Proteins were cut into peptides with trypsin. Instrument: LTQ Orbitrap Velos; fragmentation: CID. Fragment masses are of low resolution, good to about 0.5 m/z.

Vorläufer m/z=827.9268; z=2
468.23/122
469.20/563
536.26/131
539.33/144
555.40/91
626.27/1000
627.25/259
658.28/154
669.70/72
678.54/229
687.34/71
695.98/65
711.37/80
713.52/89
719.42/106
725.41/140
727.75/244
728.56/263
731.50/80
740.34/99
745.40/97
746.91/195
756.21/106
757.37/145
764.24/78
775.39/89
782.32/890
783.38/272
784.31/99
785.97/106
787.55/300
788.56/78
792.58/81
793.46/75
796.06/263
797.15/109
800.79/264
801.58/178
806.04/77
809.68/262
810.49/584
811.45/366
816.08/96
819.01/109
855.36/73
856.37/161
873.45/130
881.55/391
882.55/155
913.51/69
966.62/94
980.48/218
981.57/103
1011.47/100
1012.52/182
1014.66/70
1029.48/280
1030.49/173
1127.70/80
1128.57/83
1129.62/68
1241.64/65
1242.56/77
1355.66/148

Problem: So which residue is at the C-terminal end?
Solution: Lysine, symbol K.

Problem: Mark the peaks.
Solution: 468.23 (y4), 539.33 (y5), 626.27 (y6), 627.25 (y6+i), 658.28 (b6-NH3), 678.54 (y13^2), 725.41 (y7), 757.37 (b7-NH3), 764.24 (y8-H2O), 782.32 (y8), 783.38 (y8+i), 819.01 (p-H2O^2), 855.36 (b8-H2O), 856.37 (b8-NH3), 873.45 (b8), 881.55 (y9), 882.55 (y9+i), 913.51 (b9-NH3), 980.48 (y10), 981.57 (y10+i), 1011.47 (b10-H2O), 1012.52 (b10-NH3), 1029.48 (b10), 1030.49 (b10+i), 1241.64 (y12), 1355.66 (y13)

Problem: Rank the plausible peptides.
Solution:
1) SLVNNM(+15.99)VVGVSAGYTK: 0.99

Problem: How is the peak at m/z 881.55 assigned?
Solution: At m/z 881.55: y9, corresponding to the last 9 residues (VGVSAGYTK), charge 1+.

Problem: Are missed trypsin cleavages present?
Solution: It has none.

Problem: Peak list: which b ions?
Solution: b8 and b10.

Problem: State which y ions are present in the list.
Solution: y4, y5, y6, y7, y8, y9, y10, y12 and y13.